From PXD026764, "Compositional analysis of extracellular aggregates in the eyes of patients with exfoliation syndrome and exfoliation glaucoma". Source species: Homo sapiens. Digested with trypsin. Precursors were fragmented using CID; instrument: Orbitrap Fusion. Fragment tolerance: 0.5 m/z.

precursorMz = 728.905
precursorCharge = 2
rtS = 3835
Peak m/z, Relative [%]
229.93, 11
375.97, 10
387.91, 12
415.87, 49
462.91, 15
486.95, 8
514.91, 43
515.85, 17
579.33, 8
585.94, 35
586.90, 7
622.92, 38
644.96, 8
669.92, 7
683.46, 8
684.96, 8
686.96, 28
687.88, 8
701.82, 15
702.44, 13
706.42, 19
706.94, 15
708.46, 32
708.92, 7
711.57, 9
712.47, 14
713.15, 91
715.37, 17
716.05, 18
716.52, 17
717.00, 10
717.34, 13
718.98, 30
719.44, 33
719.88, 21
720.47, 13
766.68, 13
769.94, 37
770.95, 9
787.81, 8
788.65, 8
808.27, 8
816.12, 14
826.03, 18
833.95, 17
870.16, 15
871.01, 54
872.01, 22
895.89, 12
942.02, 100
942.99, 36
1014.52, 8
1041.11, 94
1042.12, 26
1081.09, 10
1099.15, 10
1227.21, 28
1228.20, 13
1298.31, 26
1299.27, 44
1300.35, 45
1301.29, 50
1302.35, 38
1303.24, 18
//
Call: (+229.16)-WVATFC(+57.02)SK(+229.16) - almost certain
Modifications: a TMT 6/10/11-plex tag on the N-terminus, carbamidomethylation on C6 and a TMT 6/10/11-plex tag on K8
Intensity explained: 48%
Bond coverage: 7 of 7
Protein's organism: Homo sapiens
Labelled peaks: 375.97: y1 | 387.91: a1 | 415.87: b1 | 462.91: y2 | 486.95: a2 | 514.91: b2 | 515.85: b2 isotope | 585.94: b3 | 586.90: b3 isotope | 622.92: y3 | 669.92: b4-NH3 | 686.96: b4 | 687.88: b4 isotope | 719.44: prec-H2O^2+ | 769.94: y4 | 770.95: y4 isotope | 816.12: b5-H2O | 871.01: y5 | 872.01: y5 isotope | 942.02: y6 | 942.99: y6 isotope | 1041.11: y7 | 1042.12: y7 isotope | 1081.09: b7